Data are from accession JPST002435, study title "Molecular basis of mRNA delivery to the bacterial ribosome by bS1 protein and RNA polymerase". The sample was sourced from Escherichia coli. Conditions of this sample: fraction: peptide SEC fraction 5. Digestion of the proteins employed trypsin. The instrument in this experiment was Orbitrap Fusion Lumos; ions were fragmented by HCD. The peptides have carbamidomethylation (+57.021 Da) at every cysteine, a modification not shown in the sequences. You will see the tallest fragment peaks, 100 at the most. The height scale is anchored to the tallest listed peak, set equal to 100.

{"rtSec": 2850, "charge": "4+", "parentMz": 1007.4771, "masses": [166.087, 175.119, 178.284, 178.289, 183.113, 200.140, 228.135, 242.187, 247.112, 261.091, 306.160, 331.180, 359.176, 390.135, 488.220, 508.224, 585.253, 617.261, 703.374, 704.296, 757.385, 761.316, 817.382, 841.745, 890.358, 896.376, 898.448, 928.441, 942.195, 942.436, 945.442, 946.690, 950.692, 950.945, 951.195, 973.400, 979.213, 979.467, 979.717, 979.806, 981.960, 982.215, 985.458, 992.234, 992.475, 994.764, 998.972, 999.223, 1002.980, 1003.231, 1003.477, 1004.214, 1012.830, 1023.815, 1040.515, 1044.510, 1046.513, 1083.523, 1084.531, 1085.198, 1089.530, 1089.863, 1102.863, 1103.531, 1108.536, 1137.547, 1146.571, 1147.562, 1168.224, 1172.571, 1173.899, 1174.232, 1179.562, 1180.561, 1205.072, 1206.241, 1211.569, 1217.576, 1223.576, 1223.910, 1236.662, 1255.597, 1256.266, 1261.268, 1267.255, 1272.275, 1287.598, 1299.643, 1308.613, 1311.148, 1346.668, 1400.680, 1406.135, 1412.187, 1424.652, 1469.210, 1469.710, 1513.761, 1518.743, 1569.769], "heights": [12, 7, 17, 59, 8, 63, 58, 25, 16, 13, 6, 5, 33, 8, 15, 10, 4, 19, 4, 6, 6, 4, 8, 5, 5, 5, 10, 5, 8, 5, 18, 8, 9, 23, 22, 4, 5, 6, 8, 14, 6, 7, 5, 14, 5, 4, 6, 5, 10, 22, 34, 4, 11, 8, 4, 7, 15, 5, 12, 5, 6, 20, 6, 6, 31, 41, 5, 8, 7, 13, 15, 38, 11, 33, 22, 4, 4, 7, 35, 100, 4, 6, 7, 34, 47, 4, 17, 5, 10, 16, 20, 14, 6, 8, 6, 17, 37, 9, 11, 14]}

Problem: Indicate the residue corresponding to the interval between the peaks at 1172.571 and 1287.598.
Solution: With a residue mass of 115.027, aspartate (D) matches the gap of 115.027.

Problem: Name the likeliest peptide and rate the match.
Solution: NLMEESGETVNMAVLDQSDHEAIIIDQVQCTHLMR
Est. probability: 0.99

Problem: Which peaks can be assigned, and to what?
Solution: 175.119 y1 | 200.140 a2 | 228.135 b2 | 261.091 internal ME | 306.160 y2 | 331.180 a3 | 359.176 b3 | 390.135 internal MEE | 488.220 b4 | 617.261 b5 | 704.296 b6 | 757.385 y12^2 | 761.316 b7 | 817.382 y6 | 890.358 b8 | 945.442 y7 | 950.692 y33^4 | 950.945 y33^4 iso1 | 951.195 y33^4 iso2 | 973.400 b9-18 | 979.806 y25^3 | 1002.980 precursor-18^4 | 1003.231 precursor-18^4 iso1 | 1003.477 precursor-18^4 iso2 | 1012.830 y26^3 | 1044.510 y8 | 1046.513 y27^3 | 1083.523 y18^2 | 1089.530 y28^3 | 1089.863 y28^3 iso1 | 1108.536 y29^3 | 1137.547 y30^3 | 1147.562 y19^2 | 1172.571 y9 | 1180.561 y31^3 | 1205.072 y20^2 | 1223.576 y32^3 | 1223.910 y32^3 iso1 | 1267.255 y33^3 | 1287.598 y10 | 1311.148 y22^2 | 1346.668 y23^2 | 1400.680 y11 | 1412.187 y24^2 | 1469.210 y25^2 | 1469.710 y25^2 iso1 | 1513.761 y12 | 1518.743 y26^2